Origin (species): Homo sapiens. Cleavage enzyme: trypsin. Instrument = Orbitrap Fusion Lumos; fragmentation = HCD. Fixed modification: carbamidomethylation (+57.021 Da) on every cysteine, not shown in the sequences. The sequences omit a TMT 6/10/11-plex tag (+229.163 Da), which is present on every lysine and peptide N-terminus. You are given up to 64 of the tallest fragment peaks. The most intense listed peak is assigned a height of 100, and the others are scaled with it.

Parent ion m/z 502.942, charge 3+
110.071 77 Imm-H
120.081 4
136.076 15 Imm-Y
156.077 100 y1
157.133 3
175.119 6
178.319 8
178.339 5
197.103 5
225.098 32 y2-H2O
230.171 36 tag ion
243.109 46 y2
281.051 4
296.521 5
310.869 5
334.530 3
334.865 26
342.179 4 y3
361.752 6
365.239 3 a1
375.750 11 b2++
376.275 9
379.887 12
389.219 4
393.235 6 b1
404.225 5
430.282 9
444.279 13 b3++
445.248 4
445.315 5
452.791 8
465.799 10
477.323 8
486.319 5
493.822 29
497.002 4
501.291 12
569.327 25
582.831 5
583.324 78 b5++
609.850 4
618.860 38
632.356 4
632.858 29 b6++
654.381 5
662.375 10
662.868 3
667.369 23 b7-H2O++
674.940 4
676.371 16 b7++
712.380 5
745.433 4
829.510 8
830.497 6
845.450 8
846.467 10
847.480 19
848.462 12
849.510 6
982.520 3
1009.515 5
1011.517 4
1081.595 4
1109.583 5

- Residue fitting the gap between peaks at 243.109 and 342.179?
  It works out to 99.070, which fits valine (V) (residue mass 99.068).

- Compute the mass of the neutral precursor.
  1505.804 Da, which is the difference m/z − 1.00728 multiplied by 3.

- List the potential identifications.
  YKHDYVSH
Match confidence: 0.99

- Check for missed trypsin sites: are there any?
  1, after K2.

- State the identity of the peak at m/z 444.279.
  The peak at m/z 444.279 belongs to b3++, i.e. the first 3 residues (YKH), charge 2+.

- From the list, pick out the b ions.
  b1, b2, b3, b5, b6 and b7.